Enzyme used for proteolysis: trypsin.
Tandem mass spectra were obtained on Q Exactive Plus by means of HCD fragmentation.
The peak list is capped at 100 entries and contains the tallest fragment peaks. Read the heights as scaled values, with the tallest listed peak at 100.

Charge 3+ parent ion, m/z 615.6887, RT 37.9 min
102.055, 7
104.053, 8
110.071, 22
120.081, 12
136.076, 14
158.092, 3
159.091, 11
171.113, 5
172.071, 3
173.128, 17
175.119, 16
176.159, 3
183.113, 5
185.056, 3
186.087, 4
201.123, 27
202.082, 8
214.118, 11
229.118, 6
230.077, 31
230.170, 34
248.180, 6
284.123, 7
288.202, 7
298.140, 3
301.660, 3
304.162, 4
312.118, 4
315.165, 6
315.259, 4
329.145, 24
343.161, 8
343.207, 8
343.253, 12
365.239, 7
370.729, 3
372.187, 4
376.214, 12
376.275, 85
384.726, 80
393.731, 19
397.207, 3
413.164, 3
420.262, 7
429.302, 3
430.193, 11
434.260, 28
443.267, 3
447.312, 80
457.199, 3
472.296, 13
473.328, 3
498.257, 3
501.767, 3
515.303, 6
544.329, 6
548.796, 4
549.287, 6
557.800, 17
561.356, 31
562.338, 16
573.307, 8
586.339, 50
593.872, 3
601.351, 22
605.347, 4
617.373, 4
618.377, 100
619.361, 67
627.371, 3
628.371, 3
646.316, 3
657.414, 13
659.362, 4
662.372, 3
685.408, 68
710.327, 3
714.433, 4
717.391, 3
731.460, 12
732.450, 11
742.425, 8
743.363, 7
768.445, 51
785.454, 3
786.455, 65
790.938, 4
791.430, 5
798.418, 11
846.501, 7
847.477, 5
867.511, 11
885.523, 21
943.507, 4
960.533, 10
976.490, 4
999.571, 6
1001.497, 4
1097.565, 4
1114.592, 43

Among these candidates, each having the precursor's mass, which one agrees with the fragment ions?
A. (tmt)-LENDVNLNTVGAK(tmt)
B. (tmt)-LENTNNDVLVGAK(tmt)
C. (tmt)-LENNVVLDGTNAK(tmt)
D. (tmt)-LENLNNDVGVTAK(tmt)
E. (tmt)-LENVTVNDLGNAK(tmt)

(tmt)-LENVTVNDLGNAK(tmt), listed as E. Tally of matched b and y ions: 5 for A, 5 for B, 6 for C, 5 for D and 14 for E.

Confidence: secure, 99%
Peak identities: E immonium = 102.055, NA-CO internal = 158.092, LG internal = 171.113, GN internal = 172.071, VT-CO internal = 173.128, VT-H2O internal = 183.113, NA internal = 186.087, VT internal = 201.123, ND-CO internal = 202.082, NV internal = 214.118, DL internal = 229.118, ND internal = 230.077, whole tag = 230.170, NVT internal = 315.165, a1+ = 315.259, VND internal = 329.145, ENV internal = 343.161, b1+ = 343.253, y1+ = 376.275, y2-H2O+ = 429.302, TVND internal = 430.193, y2+ = 447.312, b2+ = 472.296, y3-NH3+ = 544.329, y3+ = 561.356, b3+ = 586.339, y4-NH3+ = 601.351, y4+ = 618.377, a4+ = 657.414, b4+ = 685.408, y5-NH3+ = 714.433, y5+ = 731.460, b5-H2O+ = 768.445, b5+ = 786.455, b6-H2O+ = 867.511, b6+ = 885.523, y7-NH3+ = 943.507, y7+ = 960.533, b7+ = 999.571, b8-NH3+ = 1097.565, b8+ = 1114.592